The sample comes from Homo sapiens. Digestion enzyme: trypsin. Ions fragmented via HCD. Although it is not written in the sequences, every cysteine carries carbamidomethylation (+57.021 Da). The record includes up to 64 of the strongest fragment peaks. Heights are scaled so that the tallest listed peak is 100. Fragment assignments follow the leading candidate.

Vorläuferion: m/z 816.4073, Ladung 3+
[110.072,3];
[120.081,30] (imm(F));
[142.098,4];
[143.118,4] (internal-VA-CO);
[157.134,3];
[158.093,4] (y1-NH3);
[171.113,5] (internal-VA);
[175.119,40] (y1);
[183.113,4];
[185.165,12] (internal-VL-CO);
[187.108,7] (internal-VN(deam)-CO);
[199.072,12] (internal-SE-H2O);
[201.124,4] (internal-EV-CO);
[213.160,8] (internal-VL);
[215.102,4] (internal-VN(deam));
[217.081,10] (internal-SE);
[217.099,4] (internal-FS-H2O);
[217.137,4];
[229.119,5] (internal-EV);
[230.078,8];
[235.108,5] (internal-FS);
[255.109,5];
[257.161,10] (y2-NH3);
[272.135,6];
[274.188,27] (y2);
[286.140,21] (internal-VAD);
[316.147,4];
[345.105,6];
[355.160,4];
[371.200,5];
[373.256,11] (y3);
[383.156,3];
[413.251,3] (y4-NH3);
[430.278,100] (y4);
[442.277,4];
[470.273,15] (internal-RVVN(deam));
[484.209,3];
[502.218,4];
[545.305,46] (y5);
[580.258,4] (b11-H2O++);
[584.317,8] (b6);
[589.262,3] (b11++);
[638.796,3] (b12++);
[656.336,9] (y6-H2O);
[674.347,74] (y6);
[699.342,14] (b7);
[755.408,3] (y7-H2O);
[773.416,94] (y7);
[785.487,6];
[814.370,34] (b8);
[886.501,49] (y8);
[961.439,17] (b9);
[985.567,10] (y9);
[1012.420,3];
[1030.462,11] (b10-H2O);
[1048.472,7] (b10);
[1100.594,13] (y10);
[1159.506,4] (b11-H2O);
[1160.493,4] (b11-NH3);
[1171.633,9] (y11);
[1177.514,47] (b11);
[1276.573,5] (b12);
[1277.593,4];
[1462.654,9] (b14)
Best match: GGRVVN(deam)DDFSEVADVLVEDGVVR [0.95]
Formula: C104H167N29O39; Precursor error: +1.0 ppm; Share of listed intensity explained: 91%; Organism: Homo sapiens